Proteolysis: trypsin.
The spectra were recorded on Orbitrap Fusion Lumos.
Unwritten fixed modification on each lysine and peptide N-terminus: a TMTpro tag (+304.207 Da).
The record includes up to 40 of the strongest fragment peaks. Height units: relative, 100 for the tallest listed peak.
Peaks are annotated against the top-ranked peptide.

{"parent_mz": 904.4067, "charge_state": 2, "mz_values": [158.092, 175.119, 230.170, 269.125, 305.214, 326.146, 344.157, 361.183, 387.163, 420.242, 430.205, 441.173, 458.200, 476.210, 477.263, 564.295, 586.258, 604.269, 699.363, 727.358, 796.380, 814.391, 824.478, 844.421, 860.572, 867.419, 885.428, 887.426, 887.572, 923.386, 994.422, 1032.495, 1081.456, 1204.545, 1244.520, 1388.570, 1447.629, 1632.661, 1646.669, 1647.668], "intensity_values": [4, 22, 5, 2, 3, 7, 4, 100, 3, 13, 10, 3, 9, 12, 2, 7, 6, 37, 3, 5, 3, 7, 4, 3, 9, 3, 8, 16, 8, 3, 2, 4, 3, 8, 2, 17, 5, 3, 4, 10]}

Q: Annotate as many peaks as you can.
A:
| m/z | ion |
|---|---|
| 175.119 | y1+ |
| 361.183 | y3+ |
| 476.210 | y4+ |
| 604.269 | y5+ |
| 923.386 | y8+ |
| 994.422 | y9+ |
| 1081.456 | y10+ |
| 1244.520 | y11+ |
| 1388.570 | y13+ |
| 420.242 | b1+ |
| 477.263 | b2+ |
| 564.295 | b3+ |
| 727.358 | b4+ |
| 814.391 | b5+ |
| 885.428 | b6+ |
| 1032.495 | b7+ |
| 1204.545 | b9+ |
| 1447.629 | b11+ |
| 158.092 | y1-NH3+ |
| 344.157 | y3-NH3+ |
| 458.200 | y4-H2O+ |
| 586.258 | y5-H2O+ |
| 796.380 | b5-H2O+ |
| 867.419 | b6-H2O+ |
| 699.363 | a4+ |
| 305.214 | tag ion |

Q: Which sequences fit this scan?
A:
- DGSYSAFGDQN[+0.9840]GER (99%)

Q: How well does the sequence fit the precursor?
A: Error in ppm: +0.4 (calculated m/z 904.4063).

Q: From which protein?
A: Murinoglobulin-1 (Mug1, P28665), residues 1024 to 1037; number of other genes with the same peptide: 2.

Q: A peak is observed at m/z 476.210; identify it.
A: m/z 476.210 = y4+; the last 4 residues (NGER), charge 1+.

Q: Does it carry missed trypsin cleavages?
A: None.